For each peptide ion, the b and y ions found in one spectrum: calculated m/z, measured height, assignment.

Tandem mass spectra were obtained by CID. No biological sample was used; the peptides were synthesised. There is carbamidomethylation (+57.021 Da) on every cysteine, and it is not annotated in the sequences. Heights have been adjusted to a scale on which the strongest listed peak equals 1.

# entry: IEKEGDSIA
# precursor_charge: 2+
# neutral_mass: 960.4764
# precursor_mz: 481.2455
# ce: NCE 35
m/z  relative abundance  label
203.139  0.03  y(2)
243.134  0.37  b(2)
250.639  0.01  b(4)^2
279.150  0.01  b(5)^2
290.171  0.02  y(3)
336.664  0.04  b(6)^2
360.182  0.01  y(7)^2
371.229  0.14  b(3)
380.180  0.03  b(7)^2
405.198  0.05  y(4)
424.703  0.01  y(8)^2
436.722  0.80  b(8)^2
462.219  0.02  y(5)
500.271  0.06  b(4)
557.293  0.03  b(5)
591.262  0.06  y(6)
672.320  0.21  b(6)
719.357  1.00  y(7)
759.352  0.25  b(7)
848.400  0.17  y(8)
872.436  0.08  b(8)
$$$$

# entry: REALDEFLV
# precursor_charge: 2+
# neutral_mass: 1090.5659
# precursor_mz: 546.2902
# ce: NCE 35
m/z  relative abundance  label
231.170  0.04  y(2)
286.151  0.01  b(2)
293.153  0.01  b(5)^2
357.188  0.01  b(3)
378.239  0.01  y(3)
431.209  0.08  b(7)^2
470.272  0.01  b(4)
487.751  1.00  b(8)^2
507.281  0.03  y(4)
585.299  0.01  b(5)
622.308  0.01  y(5)
714.342  0.02  b(6)
735.392  0.01  y(6)
806.429  0.01  y(7)
861.410  0.20  b(7)
935.472  0.01  y(8)
974.494  0.09  b(8)
$$$$

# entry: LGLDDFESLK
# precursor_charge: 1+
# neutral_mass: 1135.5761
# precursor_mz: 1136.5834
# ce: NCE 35
m/z  relative abundance  label
347.229  0.10  y(3)
399.224  0.10  b(4)
476.271  0.21  y(4)
514.251  0.13  b(5)
623.340  0.99  y(5)
661.319  0.12  b(6)
738.367  1.00  y(6)
790.362  0.24  b(7)
853.394  0.29  y(7)
877.394  0.40  b(8)
966.478  0.28  y(8)
990.478  0.35  b(9)
1023.499  0.21  y(9)
$$$$

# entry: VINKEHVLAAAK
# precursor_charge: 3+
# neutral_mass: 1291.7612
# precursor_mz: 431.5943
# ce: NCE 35
m/z  relative abundance  label
147.113  0.01  y(1)
180.616  0.01  y(4)^2
213.160  0.10  b(2)
218.150  0.01  y(2)
228.152  0.01  b(4)^2
237.158  0.01  y(5)^2
286.692  0.01  y(6)^2
289.187  0.01  y(3)
327.203  0.01  b(3)
355.221  0.02  y(7)^2
360.224  0.07  y(4)
361.203  0.10  b(6)^2
410.737  0.11  b(7)^2
455.298  0.01  b(4)
467.279  0.02  b(8)^2
473.308  0.18  y(5)
483.790  0.04  y(9)^2
502.798  0.02  b(9)^2
538.317  0.03  b(10)^2
540.812  1.00  y(10)^2
572.377  0.07  y(6)
573.835  0.04  b(11)^2
584.340  0.01  b(5)
597.354  0.25  y(11)^2
709.436  0.02  y(7)
721.399  0.07  b(6)
820.468  0.01  b(7)
838.478  0.03  y(8)
933.552  0.01  b(8)
966.573  0.01  y(9)
1004.589  0.01  b(9)
1075.626  0.01  b(10)
$$$$

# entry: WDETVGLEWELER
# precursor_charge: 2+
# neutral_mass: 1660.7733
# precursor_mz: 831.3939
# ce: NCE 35
m/z  relative abundance  label
302.114  0.04  b(2)
304.162  0.03  y(2)
417.246  0.05  y(3)
431.156  0.04  b(3)
431.209  0.04  y(6)^2
516.261  0.01  y(8)^2
532.204  0.05  b(4)
546.288  0.10  y(4)
565.796  0.01  y(9)^2
616.320  0.01  y(10)^2
631.272  0.15  b(5)
680.841  0.03  y(11)^2
688.294  0.03  b(6)
732.367  0.28  y(5)
738.354  0.01  y(12)^2
801.378  0.11  b(7)
861.410  0.37  y(6)
930.420  0.06  b(8)
974.494  0.12  y(7)
1031.516  1.00  y(8)
1116.500  0.04  b(9)
1130.584  0.19  y(9)
1231.632  0.14  y(10)
1245.542  0.03  b(10)
1358.626  0.03  b(11)
1360.674  0.08  y(11)
1475.701  0.02  y(12)
1487.669  0.03  b(12)
$$$$